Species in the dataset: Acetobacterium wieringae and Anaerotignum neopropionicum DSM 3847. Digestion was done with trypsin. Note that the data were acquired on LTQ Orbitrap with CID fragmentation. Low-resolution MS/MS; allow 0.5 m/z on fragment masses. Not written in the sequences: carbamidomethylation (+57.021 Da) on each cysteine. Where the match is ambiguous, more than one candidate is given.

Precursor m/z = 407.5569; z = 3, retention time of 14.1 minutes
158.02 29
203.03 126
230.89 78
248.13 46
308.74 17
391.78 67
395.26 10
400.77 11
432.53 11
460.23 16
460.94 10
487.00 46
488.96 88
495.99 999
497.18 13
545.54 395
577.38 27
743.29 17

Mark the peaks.
mz,ion
248.13,y2+ +TK
577.38,y5+ +TVE
495.99,y9++
545.54,y10++ +V
230.89,b2+ +MV
203.03,a2+

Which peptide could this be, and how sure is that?
MVADKVTVETK
Estimated probability: 99%

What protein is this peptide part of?
Chaperone protein HtpG (htpG, A0A1F2PP15, Acetobacterium wieringae), residues 127 to 137.

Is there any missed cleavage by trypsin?
1 missed, following K5.

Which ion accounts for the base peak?
That's y9++ at m/z 495.99, in other words the last 9 residues (ADKVTVETK), charge 2+.